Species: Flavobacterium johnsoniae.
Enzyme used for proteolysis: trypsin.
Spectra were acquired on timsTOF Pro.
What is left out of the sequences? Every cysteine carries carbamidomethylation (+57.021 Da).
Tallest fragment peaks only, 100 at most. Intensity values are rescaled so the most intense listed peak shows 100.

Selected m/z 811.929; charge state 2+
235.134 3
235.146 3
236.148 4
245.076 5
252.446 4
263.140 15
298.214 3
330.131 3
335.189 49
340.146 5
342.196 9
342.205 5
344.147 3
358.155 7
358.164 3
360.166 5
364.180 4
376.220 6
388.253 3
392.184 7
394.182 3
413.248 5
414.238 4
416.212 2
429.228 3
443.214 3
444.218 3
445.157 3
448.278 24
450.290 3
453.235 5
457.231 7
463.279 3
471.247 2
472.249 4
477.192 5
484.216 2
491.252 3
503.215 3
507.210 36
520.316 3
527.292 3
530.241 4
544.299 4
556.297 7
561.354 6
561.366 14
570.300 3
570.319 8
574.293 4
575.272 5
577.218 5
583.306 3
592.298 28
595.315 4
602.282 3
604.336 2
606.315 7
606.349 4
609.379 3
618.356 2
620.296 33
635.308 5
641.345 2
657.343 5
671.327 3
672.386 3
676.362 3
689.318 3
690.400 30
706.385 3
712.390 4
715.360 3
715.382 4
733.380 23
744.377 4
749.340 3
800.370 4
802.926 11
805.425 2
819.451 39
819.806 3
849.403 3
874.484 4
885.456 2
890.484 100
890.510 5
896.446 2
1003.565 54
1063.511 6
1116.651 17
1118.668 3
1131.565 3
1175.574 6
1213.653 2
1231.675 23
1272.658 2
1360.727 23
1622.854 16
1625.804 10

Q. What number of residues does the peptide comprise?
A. Length: 14 residues.

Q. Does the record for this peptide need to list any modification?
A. Negative.

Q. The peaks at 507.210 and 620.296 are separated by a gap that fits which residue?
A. Here the gap is 113.086, a match for leucine or isoleucine (L/I) with its residue mass of 113.084.

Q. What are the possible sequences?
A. YVEDLLAEEIITSK (99%)

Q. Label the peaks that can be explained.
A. a2 235.146 | ED internal 245.076 | b2 263.140 | LLA internal 298.214 | AEE internal 330.131 | y3 335.189 | DLL internal 342.205 | VED internal 344.147 | EDL internal 358.164 | a3 364.180 | b3 392.184 | LAEE internal 443.214 | y4 448.278 | VEDL internal 457.231 | EDLL internal 471.247 | b4 507.210 | y5 561.366 | a5 592.298 | b5-H2O 602.282 | b5 620.296 | y6-H2O 672.386 | y6 690.400 | b6-H2O 715.360 | b6 733.380 | p-H2O 2+ 802.926 | y7 819.451 | y8 890.484 | y9 1003.565 | y10 1116.651 | b10 1175.574 | y11-H2O 1213.653 | y11 1231.675 | y12 1360.727 | p 1622.854

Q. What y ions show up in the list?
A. y3, y4, y5, y6, y7, y8, y9, y10, y11 and y12.

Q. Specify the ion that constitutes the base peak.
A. The peak at m/z 890.484 comes from y8, that is, the last 8 residues (AEEIITSK), charge 1+.

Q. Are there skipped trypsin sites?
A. None present.